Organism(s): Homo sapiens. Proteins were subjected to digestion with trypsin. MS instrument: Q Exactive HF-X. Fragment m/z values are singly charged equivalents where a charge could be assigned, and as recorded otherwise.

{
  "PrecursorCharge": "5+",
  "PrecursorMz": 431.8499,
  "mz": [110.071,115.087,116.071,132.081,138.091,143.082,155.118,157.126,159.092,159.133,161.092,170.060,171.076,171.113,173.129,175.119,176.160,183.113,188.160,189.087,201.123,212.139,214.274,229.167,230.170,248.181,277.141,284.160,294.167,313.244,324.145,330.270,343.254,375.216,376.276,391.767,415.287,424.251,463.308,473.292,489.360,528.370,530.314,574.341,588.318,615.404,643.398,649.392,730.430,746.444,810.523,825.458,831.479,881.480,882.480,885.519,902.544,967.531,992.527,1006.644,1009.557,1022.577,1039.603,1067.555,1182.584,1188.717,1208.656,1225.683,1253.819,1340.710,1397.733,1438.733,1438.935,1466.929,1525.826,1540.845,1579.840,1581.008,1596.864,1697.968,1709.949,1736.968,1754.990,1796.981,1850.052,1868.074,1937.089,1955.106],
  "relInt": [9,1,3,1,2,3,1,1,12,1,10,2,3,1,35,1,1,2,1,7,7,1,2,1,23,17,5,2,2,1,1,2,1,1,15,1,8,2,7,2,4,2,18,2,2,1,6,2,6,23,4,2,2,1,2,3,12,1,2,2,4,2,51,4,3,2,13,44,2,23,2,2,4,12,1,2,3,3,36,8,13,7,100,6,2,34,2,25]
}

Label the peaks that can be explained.
376.28 y1 +K[TMT6plex] | 489.36 y2 +L | 649.39 y3 +C[Carbamidomethyl] | 746.44 y4 +P | 902.54 y5 +R | 1039.60 y6 +H | 1225.68 y7 +W | 1340.71 y8 +D | 1697.97 y9 +K[TMT6plex] | 1754.99 y10 +G | 1868.07 y11 +L | 1955.11 y12 +S | 201.12 b2 +VT | 885.52 y5-NH3 | 1022.58 y6-NH3 | 1208.66 y7-NH3 | 1736.97 y10-H2O | 1850.05 y11-H2O | 1937.09 y12-H2O | 183.11 b2-H2O | 881.48 b13-H2O^2 | 173.13 a2 | 161.09 internal-TS-CO | 171.08 internal-TS-H2O | 171.11 internal-LG | 189.09 internal-TS | 294.17 internal-HR | 324.15 internal-WH | 415.29 internal-GK[TMT6plex] | 473.29 internal-K[TMT6plex]D | 528.37 internal-LGK[TMT6plex] | 530.31 internal-GK[TMT6plex]D | 615.40 internal-SLGK[TMT6plex] | 643.40 internal-LGK[TMT6plex]D | 110.07 imm. H | 159.09 imm. W | 230.17 intact tag

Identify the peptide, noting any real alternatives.
VTSLGK[TMT6plex]DWHRPC[Carbamidomethyl]LK[TMT6plex] - high

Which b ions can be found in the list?
b2.